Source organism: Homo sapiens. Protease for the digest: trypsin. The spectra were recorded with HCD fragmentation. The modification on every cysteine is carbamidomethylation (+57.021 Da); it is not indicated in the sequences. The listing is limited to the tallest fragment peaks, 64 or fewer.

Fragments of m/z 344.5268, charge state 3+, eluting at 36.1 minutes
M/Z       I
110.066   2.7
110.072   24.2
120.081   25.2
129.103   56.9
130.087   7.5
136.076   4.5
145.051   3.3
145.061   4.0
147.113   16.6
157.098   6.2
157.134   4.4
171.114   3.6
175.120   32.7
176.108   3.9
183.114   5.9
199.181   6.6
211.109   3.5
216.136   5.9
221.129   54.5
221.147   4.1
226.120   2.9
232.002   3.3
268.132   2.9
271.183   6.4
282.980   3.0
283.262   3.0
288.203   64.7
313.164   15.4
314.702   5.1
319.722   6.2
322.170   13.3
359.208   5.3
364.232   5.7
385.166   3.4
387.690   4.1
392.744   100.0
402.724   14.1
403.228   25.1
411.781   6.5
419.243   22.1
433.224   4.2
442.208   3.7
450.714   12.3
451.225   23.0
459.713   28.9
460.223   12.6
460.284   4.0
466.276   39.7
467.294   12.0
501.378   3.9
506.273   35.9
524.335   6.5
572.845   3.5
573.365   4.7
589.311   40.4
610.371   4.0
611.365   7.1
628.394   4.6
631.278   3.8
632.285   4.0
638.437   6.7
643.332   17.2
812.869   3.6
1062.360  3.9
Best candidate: LNSKWDLR
How sure: very high
Source protein: T-complex protein 1 subunit theta (CCT8, P50990)
Location: 315-322
Order taken from the database: L1-N2
Peak labels:
ion	m/z
y1+	175.12
b2-NH3+	211.11
y2+	288.20
y5++	359.21
y6++	402.72
y3+	403.23
y4+	589.31